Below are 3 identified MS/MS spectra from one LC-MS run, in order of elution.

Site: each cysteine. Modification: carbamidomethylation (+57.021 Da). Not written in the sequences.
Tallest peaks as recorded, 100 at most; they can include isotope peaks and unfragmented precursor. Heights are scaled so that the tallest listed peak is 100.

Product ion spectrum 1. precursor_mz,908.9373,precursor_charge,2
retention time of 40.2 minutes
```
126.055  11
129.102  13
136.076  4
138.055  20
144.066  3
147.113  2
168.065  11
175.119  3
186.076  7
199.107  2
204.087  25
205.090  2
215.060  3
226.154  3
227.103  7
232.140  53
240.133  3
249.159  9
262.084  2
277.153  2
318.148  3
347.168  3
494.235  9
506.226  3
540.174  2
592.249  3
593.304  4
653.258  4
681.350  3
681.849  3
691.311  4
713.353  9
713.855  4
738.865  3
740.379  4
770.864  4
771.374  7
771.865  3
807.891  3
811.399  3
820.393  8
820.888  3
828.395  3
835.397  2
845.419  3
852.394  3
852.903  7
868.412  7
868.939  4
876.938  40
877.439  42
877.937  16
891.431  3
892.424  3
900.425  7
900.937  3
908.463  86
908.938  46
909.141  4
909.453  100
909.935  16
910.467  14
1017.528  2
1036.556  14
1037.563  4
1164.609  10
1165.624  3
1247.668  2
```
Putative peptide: IYDNM(+15.99)QKPAFVFDGR - almost certain, 99%
PTMs: oxidation on M5; Elemental formula: C82H121N21O24S; Mass error: -0.7 ppm; Cleavages seen: 12 of 14; Residues whose order the peaks leave open: K7-A9
Ions assigned:
ion	m/z
imm(Y)	136.076
y1	175.119
KP internal	226.154
y2	232.140
a2	249.159
NM(+15.99) internal	262.084
b2	277.153
y3	347.168
y4	494.235
b4	506.226
YDNM(+15.99) internal	540.174
y5	593.304
b5	653.258
y12-CH4SO^2	681.350
y12-CH4SO^2 M+1	681.849
y12^2	713.353
y12^2 M+1	713.855
y13-CH4SO^2	738.865
y6	740.379
y13^2	770.864
y14-CH4SO^2	820.393
y14-CH4SO^2 M+1	820.888
b7-CH4SO	845.419
y14^2	852.394
prec-CH4SO^2	876.938
prec-CH4SO^2 M+1	877.439
prec-CH4SO^2 M+2	877.937
y8-NH3	891.431
prec-NH3^2	900.425
prec^2	908.938
y9	1036.556
y9 M+1	1037.563
y10	1164.609

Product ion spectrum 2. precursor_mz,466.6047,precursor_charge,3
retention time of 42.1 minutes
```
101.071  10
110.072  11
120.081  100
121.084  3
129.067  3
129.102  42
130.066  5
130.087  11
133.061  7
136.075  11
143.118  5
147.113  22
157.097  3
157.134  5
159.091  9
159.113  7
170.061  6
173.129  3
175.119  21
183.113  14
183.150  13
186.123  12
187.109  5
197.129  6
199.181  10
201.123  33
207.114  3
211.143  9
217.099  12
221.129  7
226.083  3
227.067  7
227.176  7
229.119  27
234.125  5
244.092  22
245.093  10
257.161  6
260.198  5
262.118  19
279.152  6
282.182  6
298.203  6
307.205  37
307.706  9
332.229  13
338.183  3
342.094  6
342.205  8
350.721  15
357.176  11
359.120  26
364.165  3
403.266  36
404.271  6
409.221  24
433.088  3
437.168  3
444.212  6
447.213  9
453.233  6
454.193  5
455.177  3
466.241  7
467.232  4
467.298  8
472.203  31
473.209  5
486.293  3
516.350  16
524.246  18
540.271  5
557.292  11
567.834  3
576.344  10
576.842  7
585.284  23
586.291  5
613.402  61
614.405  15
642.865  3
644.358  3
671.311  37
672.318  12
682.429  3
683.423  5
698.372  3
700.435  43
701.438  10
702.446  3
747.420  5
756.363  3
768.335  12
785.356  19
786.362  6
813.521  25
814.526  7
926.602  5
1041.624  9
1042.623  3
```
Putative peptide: LDQDILSPLAGKK - almost certain, 99%
PTMs: none; Elemental formula: C62H108N16O20; Mass error: -0.2 ppm; Cleavages seen: 11 of 12; Residues whose order the peaks leave open: G11-K12
Ions assigned:
ion	m/z
imm(Q)	101.071
AG internal	129.067
y1-H2O	129.102
y1-NH3	130.087
y1	147.113
PL-CO internal	183.150
GK internal	186.123
IL-CO internal	199.181
a2	201.123
PL internal	211.143
IL internal	227.176
b2	229.119
DQ internal	244.092
AGK internal	257.161
PLA internal	282.182
y6^2	307.205
y6^2 M+1	307.706
y3	332.229
y7-NH3^2	342.205
y7^2	350.721
b3	357.176
DQD internal	359.120
y4	403.266
y4 M+1	404.271
b4-H2O	454.193
b4-NH3	455.177
PLAGK internal	467.298
b4	472.203
b4 M+1	473.209
y5	516.350
a5	557.292
y11-H2O^2	576.344
y11-H2O^2 M+1	576.842
b5	585.284
b5 M+1	586.291
y6	613.402
y6 M+1	614.405
y12^2	642.865
y7-H2O	682.429
b6	698.372
y7	700.435
y7 M+1	701.438
y7 M+2	702.446
y8	813.521
y8 M+1	814.526
y9	926.602
y10	1041.624
y10 M+1	1042.623

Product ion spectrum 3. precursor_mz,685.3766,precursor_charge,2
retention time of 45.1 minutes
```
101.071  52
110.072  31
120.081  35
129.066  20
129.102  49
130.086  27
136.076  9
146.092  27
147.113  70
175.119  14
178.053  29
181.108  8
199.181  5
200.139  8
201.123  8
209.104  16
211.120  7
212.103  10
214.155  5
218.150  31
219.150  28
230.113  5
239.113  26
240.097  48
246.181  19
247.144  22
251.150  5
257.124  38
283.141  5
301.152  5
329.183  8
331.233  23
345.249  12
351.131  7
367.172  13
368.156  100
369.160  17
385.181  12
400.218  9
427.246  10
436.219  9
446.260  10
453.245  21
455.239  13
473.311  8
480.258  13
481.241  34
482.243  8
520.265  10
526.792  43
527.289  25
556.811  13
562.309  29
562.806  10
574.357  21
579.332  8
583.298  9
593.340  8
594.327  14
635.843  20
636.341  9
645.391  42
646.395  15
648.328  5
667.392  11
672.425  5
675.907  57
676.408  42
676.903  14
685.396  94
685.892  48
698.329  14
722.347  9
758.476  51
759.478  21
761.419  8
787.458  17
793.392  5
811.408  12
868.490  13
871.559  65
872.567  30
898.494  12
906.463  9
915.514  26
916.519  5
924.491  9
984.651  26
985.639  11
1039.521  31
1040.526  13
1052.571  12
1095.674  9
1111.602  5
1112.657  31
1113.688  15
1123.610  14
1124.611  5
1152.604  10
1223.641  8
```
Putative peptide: VFAHQDILDLAK - almost certain, 99%
PTMs: none; Elemental formula: C63H100N16O18; Mass error: -1.1 ppm; Cleavages seen: 11 of 11; Residues whose order the peaks leave open: none
Ions assigned:
ion	m/z
imm(Q)	101.071
imm(H)	110.072
imm(F)	120.081
y1-H2O	129.102
y1-NH3	130.086
y1	147.113
y2-H2O	200.139
y2-NH3	201.123
y2	218.150
a2	219.150
b2	247.144
y3	331.233
a4	427.246
y4	446.260
b4	455.239
b9^2	520.265
y9^2	526.792
y9^2 M+1	527.289
y10^2	562.309
y10^2 M+1	562.806
b5	583.298
y11^2	635.843
y11^2 M+1	636.341
y6	672.425
b6	698.329
y7	787.458
b7-H2O	793.392
b7	811.408
y8-NH3	898.494
y8	915.514
y8 M+1	916.519
b8	924.491
b9	1039.521
b9 M+1	1040.526
y9	1052.571
y10	1123.610
a10	1124.611
b10	1152.604
b11	1223.641
Probably co-isolated: QQQILLATQVVK/2 at m/z 684.91, with y2 246.181, b2 257.124, y3 345.249, b3 385.181, y4 473.311, y5 574.357, y6 645.391, y7 758.476, y8 871.559, y9 984.651

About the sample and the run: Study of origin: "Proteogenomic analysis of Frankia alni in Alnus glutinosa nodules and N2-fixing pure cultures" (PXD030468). Experimental condition: organism: Frankia alni; strain: ACN14a. The peptides come from proteins digested with trypsin. The mass spectrometer used for acquisition was Q Exactive HF.